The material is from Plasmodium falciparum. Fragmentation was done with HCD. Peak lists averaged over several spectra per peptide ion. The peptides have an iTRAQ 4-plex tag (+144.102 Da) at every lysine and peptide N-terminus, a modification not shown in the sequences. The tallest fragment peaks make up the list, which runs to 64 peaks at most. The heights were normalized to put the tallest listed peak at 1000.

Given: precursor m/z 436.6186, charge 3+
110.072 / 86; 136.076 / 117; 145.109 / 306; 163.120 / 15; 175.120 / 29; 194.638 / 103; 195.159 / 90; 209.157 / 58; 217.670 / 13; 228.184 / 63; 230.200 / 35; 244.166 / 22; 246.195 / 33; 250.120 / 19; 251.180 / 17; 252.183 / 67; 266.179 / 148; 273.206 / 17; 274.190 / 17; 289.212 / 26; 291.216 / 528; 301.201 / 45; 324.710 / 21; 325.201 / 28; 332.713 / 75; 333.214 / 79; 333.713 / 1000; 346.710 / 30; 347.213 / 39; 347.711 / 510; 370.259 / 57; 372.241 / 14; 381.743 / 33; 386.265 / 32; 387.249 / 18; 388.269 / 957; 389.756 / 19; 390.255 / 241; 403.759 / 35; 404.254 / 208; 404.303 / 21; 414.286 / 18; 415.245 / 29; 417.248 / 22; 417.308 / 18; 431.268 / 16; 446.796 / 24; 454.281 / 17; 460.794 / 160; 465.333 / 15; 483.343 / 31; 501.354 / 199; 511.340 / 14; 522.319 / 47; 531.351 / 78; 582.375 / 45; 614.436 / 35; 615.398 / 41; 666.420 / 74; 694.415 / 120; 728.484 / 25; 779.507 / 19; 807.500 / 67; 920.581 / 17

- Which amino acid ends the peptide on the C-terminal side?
  Lysine (K).

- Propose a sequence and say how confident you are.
  KNYILPK
Posterior probability: 99%

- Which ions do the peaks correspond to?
  136.08 (imm Y) | 145.11 (intact tag) | 194.64 (y2++) | 209.16 (b1++) | 251.18 (y3++) | 266.18 (b2++) | 273.21 (y1-H2O) | 274.19 (y1-NH3) | 291.22 (y1) | 347.71 (b3++) | 370.26 (y2-H2O) | 388.27 (y2) | 404.25 (b4++) | 417.31 (b1) | 460.79 (b5++) | 483.34 (y3-H2O) | 501.35 (y3) | 531.35 (b2) | 614.44 (y4) | 666.42 (a3) | 694.42 (b3) | 779.51 (a4) | 807.50 (b4) | 920.58 (b5)

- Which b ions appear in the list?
  b1, b2, b3, b4 and b5.

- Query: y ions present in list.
  y1, y2, y3 and y4.